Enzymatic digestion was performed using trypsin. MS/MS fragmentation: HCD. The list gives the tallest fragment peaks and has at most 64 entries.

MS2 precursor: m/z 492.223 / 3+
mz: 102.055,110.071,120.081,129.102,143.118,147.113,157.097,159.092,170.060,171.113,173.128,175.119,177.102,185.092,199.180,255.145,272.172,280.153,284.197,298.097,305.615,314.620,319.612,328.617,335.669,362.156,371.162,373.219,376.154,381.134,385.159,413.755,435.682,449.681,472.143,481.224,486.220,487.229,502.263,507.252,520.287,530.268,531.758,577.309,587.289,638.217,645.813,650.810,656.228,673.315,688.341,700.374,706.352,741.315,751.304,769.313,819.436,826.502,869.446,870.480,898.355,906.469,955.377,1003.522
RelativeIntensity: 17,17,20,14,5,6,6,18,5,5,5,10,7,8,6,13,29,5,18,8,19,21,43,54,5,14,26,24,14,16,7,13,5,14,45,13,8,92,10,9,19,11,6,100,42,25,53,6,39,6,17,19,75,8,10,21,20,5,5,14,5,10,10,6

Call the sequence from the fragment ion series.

The precursor, m/z 492.223 with charge state 3+, has neutral mass 1473.647 Da.

Start at 19.018 (water plus a proton) and follow the y series from the C-terminus:
y1 175.119: +156.101 = R
y2 272.172: +97.053 = P
y3 373.219: +101.047 = T
y4 520.287: +147.068 = F
y5 577.309: +57.022 = G
y6 706.352: +129.043 = E
y7 819.436: +113.084 = L/I
y8 906.469: +87.033 = S
y9 1003.522: +97.053 = P
Gap between the last y ion and the whole peptide (MH+): 471.13 = a gap of unknown composition

b series, N-terminal residue first, counted from a proton (1.007):
b? 472.143: +471.136 = a gap of unknown composition
b? 656.228: +184.085 = a gap that fits P + S (order open)
b? 769.313: +113.085 = L/I
b? 898.355: +129.042 = E
b? 955.377: +57.022 = G

Putting the steps together: [gap 471.136]PSLEGFTPR. This is not a full sequence. L is written for L/I.

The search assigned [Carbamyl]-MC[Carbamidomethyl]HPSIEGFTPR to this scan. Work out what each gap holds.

471.136 Da is [Carbamyl]-MC[Carbamidomethyl]H, whose residues add up to 471.136.
The whole peptide comes to 1473.649 Da, against 1473.647 measured.

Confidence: 99%
Peak annotations:
102.055  immonium E
110.071  immonium H
120.081  immonium F
157.097  internal-PS-CO
175.119  y1
185.092  internal-PS
255.145  y2-NH3
272.172  y2
280.153  y5-H2O++
298.097  internal-C[Carbamidomethyl]H
319.612  b5-H2O++
328.617  b5++
373.219  y3
376.154  b6-H2O++
385.159  b6++
449.681  b7++
472.143  b3
486.220  precursor-H2O+++
502.263  y9++
520.287  y4
577.309  y5
638.217  b5-H2O
650.810  y11++
656.228  b5
688.341  y6-H2O
706.352  y6
741.315  a6
751.304  b6-H2O
769.313  b6
819.436  y7
898.355  b7
906.469  y8
955.377  b8
1003.522  y9